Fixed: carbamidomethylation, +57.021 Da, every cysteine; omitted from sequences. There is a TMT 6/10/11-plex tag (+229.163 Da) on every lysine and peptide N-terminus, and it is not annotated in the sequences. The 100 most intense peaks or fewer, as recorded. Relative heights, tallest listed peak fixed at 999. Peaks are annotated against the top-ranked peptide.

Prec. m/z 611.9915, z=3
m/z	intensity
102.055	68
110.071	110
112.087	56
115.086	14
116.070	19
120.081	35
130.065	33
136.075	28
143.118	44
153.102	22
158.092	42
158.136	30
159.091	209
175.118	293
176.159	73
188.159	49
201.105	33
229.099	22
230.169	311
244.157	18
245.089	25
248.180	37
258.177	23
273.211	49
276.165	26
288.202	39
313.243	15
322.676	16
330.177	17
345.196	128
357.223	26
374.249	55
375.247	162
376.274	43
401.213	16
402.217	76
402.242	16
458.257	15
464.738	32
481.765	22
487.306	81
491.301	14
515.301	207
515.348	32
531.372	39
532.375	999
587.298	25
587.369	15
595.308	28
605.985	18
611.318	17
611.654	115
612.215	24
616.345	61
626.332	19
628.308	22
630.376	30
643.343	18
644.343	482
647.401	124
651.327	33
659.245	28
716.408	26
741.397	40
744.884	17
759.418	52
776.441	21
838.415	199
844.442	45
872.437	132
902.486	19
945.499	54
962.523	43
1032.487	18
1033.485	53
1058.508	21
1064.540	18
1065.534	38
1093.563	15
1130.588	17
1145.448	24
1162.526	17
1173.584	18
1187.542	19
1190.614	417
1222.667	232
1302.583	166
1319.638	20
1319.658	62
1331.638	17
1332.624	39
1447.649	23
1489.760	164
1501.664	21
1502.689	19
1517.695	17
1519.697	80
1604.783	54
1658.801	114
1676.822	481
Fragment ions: y1 = 175.12 | y2 = 532.38 | y3 = 647.40 | y4 = 776.44 | y5 = 962.52 | y5^2 = 481.77 | y6 = 1093.56 | y7 = 1190.61 | y8 = 1319.66 | y10 = 1489.76 | b1 = 345.20 | b2 = 402.22 | b3 = 515.30 | b4 = 644.34 | b5 = 741.40 | b6 = 872.44 | b7 = 1058.51 | b9 = 1302.58 | y1-NH3 = 158.09 | y2-NH3 = 515.35 | y2-NH3^2 = 258.18 | y3-NH3 = 630.38 | y4-NH3 = 759.42 | y5-NH3 = 945.50 | y7-NH3 = 1173.58 | y7-NH3^2 = 587.30 | y8-H2O^2 = 651.33 | b4-H2O = 626.33 | a3 = 487.31 | a4 = 616.35 | a6 = 844.44 | p-H2O^3 = 605.99 | PM-CO internal = 201.11 | PM internal = 229.10 | PMWED internal = 659.25 | immonium E = 102.06 | immonium R-NH3 = 112.09 | immonium W = 159.09 | whole tag = 230.17
Ranked matches: {"DGIEPMWEDKR": "very strong"}
Theoretical neutral mass: 1832.9497 Da
Error: +1.6 ppm
Share of listed intensity explained: 61%
From protein: EIF-4F 25 kDa subunit (NEMVEDRAFT_v1g196099, A7REQ6)
Residues: 62-72
Protein's organism: Nematostella vectensis
Stretches of unproven order: none

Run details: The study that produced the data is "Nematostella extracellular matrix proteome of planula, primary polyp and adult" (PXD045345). Species sampled: Nematostella vectensis. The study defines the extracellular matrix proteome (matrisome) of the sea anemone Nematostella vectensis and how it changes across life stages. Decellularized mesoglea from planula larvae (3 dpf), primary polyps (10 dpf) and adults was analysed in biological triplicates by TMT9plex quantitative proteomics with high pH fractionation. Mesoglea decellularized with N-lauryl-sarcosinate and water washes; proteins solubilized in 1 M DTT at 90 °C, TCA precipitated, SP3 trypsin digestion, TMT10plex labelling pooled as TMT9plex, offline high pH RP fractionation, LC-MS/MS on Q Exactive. Sample details: material: decellularized mesoglea (extracellular matrix). Peptides were produced with trypsin as the protease. Data acquired on Q Exactive.